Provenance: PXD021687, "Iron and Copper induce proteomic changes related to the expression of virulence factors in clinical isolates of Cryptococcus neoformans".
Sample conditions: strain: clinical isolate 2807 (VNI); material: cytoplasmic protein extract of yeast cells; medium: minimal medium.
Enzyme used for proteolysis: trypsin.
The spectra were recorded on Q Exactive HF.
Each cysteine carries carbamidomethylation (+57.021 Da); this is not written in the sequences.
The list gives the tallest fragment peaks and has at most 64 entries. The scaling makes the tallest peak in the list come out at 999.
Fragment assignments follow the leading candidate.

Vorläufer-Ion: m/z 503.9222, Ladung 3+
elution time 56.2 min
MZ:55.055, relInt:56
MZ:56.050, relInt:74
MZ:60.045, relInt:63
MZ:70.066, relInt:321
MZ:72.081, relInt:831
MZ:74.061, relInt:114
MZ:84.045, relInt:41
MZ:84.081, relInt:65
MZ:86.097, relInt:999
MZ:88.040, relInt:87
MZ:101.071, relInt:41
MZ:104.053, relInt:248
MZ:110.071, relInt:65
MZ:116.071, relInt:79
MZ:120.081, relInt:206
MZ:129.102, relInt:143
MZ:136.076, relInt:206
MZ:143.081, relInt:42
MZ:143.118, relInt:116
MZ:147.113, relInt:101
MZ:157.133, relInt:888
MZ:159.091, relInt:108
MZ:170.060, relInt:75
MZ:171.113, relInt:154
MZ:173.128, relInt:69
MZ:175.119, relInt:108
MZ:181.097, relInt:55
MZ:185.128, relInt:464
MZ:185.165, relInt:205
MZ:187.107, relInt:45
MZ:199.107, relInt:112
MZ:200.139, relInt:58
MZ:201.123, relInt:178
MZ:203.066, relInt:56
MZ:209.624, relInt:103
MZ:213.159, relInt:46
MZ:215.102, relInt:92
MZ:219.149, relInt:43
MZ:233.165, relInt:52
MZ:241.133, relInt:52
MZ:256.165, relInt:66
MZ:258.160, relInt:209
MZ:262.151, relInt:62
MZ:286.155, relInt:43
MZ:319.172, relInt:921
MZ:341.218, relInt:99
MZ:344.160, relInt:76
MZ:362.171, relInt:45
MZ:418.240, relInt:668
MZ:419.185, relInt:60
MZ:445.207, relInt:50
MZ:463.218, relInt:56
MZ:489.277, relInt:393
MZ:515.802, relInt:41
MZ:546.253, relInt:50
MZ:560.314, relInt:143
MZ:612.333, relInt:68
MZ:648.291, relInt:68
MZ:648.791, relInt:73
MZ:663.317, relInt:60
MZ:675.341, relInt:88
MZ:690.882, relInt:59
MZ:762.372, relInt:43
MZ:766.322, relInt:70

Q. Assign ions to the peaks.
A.
y(1): 175.119
y(2): 262.151
y(3): 319.172
y(4): 418.240
y(4)(2+): 209.624
y(5): 489.277
y(6): 560.314
y(7): 675.341
y(8): 762.372
y(13)(2+): 663.317
b(2): 185.128
a(2): 157.133
int. AA: 143.081
int. AV-CO: 143.118
int. AV: 171.113
int. PT-H2O: 181.097
int. PT: 199.107
int. SD: 203.066
int. PTY-H2O: 344.160
int. PTY: 362.171
int. PTYT: 463.218
S immonium: 60.045
P immonium: 70.066
V immonium: 72.081
T immonium: 74.061
L/I immonium: 86.097
D immonium: 88.040
Y immonium: 136.076

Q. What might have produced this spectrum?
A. ALPTYTTSDAAVGSR
Match confidence: 99%

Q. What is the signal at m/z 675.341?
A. Identity of m/z 675.341: y(7) - the last 7 residues (DAAVGSR), charge 1+.